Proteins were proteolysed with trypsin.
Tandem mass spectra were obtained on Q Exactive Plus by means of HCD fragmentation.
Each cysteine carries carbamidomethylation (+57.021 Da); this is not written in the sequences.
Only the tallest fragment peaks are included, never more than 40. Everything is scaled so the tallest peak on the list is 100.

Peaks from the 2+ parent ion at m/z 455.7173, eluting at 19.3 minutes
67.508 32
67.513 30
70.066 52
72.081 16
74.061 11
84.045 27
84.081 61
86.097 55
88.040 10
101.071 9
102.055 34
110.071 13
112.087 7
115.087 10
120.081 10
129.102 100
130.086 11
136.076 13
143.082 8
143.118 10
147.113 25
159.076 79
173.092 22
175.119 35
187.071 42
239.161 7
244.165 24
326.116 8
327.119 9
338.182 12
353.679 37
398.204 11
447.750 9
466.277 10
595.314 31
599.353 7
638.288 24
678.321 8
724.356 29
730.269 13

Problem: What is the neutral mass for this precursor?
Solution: With 1.00728 as the proton mass, (m/z − 1.00728) × 2 = 909.420 Da.

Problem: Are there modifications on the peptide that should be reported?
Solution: No modifications to list.

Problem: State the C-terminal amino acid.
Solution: Arginine, i.e. R.

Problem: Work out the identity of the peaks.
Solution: [(175.12, "y1"), (338.18, "y2"), (466.28, "y3"), (595.31, "y4"), (724.36, "y5"), (398.20, "y6^2"), (187.07, "b2"), (353.68, "y5-18^2"), (88.04, "a1"), (159.08, "a2"), (84.05, "imm E-18"), (84.08, "imm K-17"), (102.06, "imm E"), (112.09, "imm R-17"), (136.08, "imm Y")]

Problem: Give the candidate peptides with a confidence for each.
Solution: DAEEKYR
Certainty: secure, 99%